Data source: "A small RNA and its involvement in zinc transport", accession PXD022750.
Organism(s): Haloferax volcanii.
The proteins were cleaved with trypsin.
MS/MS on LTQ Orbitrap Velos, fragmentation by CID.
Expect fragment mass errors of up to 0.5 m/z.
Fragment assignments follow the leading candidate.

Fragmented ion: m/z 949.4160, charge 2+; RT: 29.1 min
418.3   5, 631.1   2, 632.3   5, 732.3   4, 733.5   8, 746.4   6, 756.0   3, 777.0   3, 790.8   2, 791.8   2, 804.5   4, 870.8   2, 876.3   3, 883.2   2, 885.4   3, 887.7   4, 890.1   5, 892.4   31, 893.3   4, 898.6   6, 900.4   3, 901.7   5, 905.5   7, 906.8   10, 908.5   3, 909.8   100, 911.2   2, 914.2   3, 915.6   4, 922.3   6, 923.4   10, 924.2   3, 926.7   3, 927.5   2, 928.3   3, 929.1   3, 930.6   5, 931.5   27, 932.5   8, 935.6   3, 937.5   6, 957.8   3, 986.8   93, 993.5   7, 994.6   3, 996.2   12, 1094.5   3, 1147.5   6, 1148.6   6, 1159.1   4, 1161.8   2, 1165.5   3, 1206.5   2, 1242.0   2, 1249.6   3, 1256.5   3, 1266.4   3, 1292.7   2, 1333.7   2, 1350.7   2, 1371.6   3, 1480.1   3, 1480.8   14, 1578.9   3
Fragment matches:
m/z 418.3: y3
m/z 732.3: b7-H2O
m/z 733.5: y6
m/z 804.5: y7
m/z 905.5: y8
m/z 993.5: b9
m/z 994.6: b9 iso1
m/z 1094.5: b10
m/z 1147.5: b11-H2O
m/z 1165.5: b11
m/z 1333.7: y12-NH3
m/z 1350.7: y12
m/z 1480.8: b14
First choice: (+42.01)-STESTTTNETATDVDQR
Match probability: 0.90
Modified residues: acetylation on the N-terminus | Elemental formula: C73H120N22O37 | Monoisotopic mass: 1896.8185 Da | Backbone bonds with an ion: 5 of 16 | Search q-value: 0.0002 | Source protein: ABC transporter permease (JK351_11670, A0A8T5CD06) | Taxon: Haloferax volcanii | Order not fixed by the main ion series: S1-T5, T6-E9, T12-V14, D15-R17